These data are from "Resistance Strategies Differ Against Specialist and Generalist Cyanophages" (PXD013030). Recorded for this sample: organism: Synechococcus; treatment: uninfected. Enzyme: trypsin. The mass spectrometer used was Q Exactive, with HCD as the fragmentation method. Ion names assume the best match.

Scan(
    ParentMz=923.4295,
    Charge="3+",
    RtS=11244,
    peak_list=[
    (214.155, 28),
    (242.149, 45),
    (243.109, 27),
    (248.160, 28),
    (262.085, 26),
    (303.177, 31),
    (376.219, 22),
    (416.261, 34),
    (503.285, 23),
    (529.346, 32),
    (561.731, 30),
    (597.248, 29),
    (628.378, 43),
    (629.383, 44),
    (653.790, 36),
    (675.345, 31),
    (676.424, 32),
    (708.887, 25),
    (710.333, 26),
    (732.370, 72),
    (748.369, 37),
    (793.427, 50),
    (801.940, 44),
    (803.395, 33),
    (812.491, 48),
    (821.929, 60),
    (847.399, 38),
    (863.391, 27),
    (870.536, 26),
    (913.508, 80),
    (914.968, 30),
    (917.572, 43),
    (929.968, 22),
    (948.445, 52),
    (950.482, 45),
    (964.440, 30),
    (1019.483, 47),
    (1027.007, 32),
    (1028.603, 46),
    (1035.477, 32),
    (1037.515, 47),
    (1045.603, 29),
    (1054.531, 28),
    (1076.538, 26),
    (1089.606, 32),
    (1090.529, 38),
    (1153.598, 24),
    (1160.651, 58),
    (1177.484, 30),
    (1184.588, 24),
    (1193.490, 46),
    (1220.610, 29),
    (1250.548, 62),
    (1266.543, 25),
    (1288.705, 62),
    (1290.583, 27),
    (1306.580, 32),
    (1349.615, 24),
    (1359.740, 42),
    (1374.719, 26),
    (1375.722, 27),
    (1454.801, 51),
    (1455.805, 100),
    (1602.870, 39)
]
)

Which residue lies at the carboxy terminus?
Residue: lysine (K).

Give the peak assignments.
248.160  y2 +TK
376.219  y3 +Q
675.345  y6 +PMA
732.370  y7 +G
847.399  y8 +D
948.445  y9 +T
1019.483  y10 +A
1090.529  y11 +A
1250.548  y12 +C(+57.02)
1349.615  y13 +V
262.085  b2 +NM(+15.99)
1193.490  b12
1306.580  b13 +I
242.149  int GAI

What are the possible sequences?
NM(+15.99)ITGAAQM(+15.99)DGAILVC(+57.02)AATDGPMAQTK
Estimated confidence: 99%
Likely interfering peptide: GFGPEAQDQGALFLIQR, charge 2, m/z 923.97; its peaks: y2 303.177, y3 416.261, y4 529.346, y11 1288.705, y12 1359.740